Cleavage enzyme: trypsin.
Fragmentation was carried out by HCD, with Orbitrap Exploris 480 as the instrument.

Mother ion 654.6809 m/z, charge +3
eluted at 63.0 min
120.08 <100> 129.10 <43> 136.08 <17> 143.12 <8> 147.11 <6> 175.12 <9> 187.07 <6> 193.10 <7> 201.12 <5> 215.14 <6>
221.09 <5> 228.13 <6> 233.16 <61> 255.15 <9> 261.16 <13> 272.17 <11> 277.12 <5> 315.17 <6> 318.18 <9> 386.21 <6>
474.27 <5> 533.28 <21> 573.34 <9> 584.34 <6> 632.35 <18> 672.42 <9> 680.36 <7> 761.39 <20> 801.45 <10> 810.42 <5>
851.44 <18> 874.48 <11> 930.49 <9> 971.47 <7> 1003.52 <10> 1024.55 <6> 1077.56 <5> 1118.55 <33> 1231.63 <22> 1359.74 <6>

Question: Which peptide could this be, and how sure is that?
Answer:
* FIGVGEKIDELEVFNPR - firm, 99%

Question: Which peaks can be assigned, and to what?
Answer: imm F = 120.08, y1 = 175.12, internal GE = 187.07, a2 = 233.16, y2-NH3 = 255.15, b2 = 261.16, y2 = 272.17, internal GEK = 315.17, b3 = 318.18, y3 = 386.21, b5 = 474.27, y4 = 533.28, y5 = 632.35, y11++ = 680.36, y6 = 761.39, y15++ = 851.44, y7 = 874.48, y8 = 1003.52, y9 = 1118.55, y10 = 1231.63, y11 = 1359.74

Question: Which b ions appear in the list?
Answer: b2, b3 and b5.

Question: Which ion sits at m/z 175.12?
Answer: The peak at m/z 175.12 is y1: the last residue (R), charge 1+.

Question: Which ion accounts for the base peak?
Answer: mz=120.08; ion=imm F; description=the immonium ion of phenylalanine

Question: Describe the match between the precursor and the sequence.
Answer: Since the calculated m/z is 654.6826, the error works out to -2.5 ppm.